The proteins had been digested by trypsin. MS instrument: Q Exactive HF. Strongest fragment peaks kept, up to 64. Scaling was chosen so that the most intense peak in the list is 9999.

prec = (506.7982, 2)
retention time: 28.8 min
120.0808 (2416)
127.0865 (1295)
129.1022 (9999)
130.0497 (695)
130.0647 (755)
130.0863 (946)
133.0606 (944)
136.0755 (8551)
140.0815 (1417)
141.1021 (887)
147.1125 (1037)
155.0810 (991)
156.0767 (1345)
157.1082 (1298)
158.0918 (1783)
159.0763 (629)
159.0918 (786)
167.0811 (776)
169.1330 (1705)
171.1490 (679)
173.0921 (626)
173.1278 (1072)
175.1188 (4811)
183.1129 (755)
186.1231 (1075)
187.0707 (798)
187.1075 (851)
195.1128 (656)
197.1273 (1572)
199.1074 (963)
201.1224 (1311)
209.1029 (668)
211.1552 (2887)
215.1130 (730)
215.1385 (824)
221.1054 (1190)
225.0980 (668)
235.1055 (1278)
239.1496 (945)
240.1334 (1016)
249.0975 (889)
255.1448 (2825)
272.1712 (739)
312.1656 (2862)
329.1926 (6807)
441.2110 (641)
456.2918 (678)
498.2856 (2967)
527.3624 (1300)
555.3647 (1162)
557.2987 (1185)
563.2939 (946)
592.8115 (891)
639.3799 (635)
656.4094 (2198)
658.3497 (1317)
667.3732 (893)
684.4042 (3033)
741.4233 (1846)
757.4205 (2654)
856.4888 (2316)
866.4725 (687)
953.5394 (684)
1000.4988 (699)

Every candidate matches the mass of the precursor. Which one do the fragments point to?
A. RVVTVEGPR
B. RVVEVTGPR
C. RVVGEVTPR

Candidate A. Tally of matched b and y ions: 11 for A, 8 for B and 6 for C.

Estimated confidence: 99%
Peak assignments:
329.19: y3
175.12: y1
684.40: b6
498.29: precursor-17(2+)
312.17: y3-17
255.14: y2-17
757.42: y7
856.49: y8
656.41: a6
741.42: b7
158.09: y1-17
658.35: y6
527.36: a5
157.11: y1-18
221.11: y4-17(2+)
557.30: y5
555.36: b5
239.15: b2-17
667.37: b6-17
272.17: y2
456.29: b4
441.21: y4-17